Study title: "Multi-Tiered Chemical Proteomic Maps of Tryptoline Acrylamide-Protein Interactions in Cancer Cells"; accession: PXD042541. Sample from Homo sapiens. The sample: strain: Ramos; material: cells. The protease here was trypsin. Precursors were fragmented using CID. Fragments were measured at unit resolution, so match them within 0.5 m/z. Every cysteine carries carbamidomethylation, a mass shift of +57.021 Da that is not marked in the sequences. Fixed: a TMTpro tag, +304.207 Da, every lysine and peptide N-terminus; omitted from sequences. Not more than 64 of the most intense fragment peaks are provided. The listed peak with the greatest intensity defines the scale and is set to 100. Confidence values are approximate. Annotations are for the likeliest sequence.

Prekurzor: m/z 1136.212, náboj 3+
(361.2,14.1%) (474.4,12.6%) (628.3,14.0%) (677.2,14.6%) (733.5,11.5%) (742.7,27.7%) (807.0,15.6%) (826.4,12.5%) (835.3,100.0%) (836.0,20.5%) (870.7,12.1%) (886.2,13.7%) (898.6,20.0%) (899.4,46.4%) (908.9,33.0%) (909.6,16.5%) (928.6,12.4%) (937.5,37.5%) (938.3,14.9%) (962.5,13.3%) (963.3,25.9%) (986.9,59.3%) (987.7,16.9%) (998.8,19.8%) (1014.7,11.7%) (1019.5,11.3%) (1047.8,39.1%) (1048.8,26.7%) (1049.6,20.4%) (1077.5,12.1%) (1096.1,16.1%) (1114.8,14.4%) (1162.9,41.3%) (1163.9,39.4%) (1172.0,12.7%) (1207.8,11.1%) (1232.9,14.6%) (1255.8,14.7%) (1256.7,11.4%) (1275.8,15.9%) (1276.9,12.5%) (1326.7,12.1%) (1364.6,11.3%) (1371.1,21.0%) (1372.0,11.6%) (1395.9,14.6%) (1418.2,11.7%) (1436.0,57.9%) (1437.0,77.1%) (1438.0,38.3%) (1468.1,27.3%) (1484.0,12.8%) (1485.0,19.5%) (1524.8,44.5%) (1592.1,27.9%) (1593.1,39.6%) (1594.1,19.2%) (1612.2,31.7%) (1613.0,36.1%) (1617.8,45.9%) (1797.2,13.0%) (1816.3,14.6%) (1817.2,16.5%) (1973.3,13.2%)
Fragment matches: 474.4 -> y3, 1047.8 -> y8, 1162.9 -> y9, 1275.8 -> y10, 1436.0 -> y11, 1592.1 -> y13, 898.6 -> y15 2+, 1019.5 -> y17 2+, 1371.1 -> y23 2+, 998.8 -> b6, 1255.8 -> b8, 1484.0 -> b10, 742.7 -> b10 2+, 1612.2 -> b11, 835.3 -> b12 2+, 908.9 -> b13 2+, 986.9 -> b15 2+, 1172.0 -> b18-H2O 2+, 1048.8 -> y8 iso1, 1256.7 -> b8 iso1, 1276.9 -> y10 iso1, 1613.0 -> b11 iso1
Candidate peptides:
#1 TFNDSEQEDLQGFGVCLDPVYDVIWR (confidence 90%)
Formula: C146[13C]7H225N35[15N]2O49S
Calculated mass: 3405.6148 Da
Bond coverage: 13 of 25
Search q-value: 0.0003
Protein match: E3 ubiquitin-protein ligase MYCBP2 (MYCBP2, O75592)
Location: 1114-1139
Species: Homo sapiens
Residues the ladder does not order: T1-N3, D4-E6, Q7-E8, G14-V15, P19-V23, I24-R26